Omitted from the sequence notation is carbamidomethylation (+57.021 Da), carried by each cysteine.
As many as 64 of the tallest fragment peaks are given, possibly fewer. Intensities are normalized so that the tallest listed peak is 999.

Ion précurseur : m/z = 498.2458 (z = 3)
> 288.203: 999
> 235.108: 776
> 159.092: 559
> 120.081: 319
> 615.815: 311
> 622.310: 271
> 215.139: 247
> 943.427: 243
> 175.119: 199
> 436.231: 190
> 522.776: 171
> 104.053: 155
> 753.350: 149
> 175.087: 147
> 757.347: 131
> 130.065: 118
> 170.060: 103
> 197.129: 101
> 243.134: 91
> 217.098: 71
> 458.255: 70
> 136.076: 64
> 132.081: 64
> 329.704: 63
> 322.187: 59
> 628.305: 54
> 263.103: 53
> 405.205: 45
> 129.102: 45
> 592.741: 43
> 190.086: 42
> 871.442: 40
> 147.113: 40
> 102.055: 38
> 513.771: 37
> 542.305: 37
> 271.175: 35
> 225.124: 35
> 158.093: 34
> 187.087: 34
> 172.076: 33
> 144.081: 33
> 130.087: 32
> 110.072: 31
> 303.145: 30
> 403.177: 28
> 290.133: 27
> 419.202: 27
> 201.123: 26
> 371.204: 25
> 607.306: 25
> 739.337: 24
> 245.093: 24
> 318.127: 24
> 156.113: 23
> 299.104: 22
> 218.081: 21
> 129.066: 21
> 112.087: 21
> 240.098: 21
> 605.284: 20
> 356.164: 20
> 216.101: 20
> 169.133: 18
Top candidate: DFWEQEVRDIR, probability 99%
Mods: none | Error: +3.3 ppm | Intensity explained: 55% | Backbone bonds with an ion: 6 of 10 | Species: Homo sapiens
Ions assigned:
| m/z | ion |
|---|---|
| 288.20 | y2 |
| 235.11 | a2 |
| 159.09 | W immonium |
| 120.08 | F immonium |
| 615.82 | y9^2 |
| 175.12 | y1 |
| 522.78 | y8^2 |
| 458.26 | y7^2 |
| 329.70 | y5^2 |
| 263.10 | b2 |
| 102.06 | E immonium |
| 513.77 | y8-H2O^2 |
| 542.31 | y4-NH3 |
| 271.18 | y2-NH3 |
| 158.09 | y1-NH3 |
| 371.20 | internal VRD |
| 607.31 | y9-NH3^2 |
| 245.09 | b2-H2O |
| 112.09 | R-NH3 immonium |

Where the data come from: Material from Homo sapiens was analysed. Digestion of the proteins employed trypsin. Fragmented using HCD.